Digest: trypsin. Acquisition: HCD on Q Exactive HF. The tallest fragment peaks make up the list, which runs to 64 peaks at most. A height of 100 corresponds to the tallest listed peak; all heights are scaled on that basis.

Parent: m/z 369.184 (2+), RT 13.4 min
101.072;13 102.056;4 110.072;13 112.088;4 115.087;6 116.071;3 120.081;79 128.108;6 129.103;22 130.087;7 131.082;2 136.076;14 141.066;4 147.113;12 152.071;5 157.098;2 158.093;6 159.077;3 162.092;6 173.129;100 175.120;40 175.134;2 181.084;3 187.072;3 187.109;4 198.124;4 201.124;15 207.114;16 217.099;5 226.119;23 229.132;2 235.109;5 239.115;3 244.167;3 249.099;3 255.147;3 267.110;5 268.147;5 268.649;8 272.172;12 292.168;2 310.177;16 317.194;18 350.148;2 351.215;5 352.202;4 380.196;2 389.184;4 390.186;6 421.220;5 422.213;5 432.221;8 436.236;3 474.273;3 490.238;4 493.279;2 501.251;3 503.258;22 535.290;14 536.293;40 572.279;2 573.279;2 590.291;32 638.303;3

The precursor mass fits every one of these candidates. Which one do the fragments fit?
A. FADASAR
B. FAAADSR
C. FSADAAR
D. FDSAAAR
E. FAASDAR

FSADAAR, option C.

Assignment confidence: 98%
Ions assigned:
112.09	imm. R-NH3
120.08	imm. F
158.09	y_1-NH3
175.12	y_1
207.11	a_2
217.10	b_2-H2O
229.13	y_2-NH3
235.11	b_2
317.19	y_3
432.22	y_4
503.26	y_5
572.28	y_6-H2O
590.29	y_6